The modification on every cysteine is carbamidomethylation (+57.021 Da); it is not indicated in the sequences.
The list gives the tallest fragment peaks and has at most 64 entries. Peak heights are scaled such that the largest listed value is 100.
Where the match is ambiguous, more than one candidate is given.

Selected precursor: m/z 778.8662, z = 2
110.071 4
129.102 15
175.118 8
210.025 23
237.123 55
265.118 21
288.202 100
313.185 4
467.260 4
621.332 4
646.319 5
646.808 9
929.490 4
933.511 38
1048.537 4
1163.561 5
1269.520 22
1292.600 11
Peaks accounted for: 175.118 [y1 +R] | 288.202 [y2 +L] | 621.332 [y5 +FAD] | 933.511 [y8 +PSK] | 467.260 [y8++] | 1048.537 [y9 +D] | 1163.561 [y10 +D] | 1292.600 [y11 +E] | 646.808 [y11++] | 265.118 [b2 +TY] | 1269.520 [b11] | 237.123 [a2] | 313.185 [internal-PSK] | 646.319 [internal-PSKFAD]
Best hit: TYEDDPSKFADLR
Probability correct: 99%
Modifications: none; Elemental formula: C68H101N17O25; Calculated monoisotopic mass: 1555.7155 Da; Precursor error: +1.5 ppm; Matched intensity: 87%; Bonds covered: 7 of 12; Order taken from the database: T1-Y2, P6-K8, F9-D11

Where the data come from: Sample species: Pseudomonas putida KT2440. The sample: strain: PaW85 (KT2440 isogenic); material: whole cells; genotype: wild type; medium: M9 glucose + casamino acids; time: mid-log phase. Digestion protease: trypsin. Data acquired on LTQ Orbitrap XL.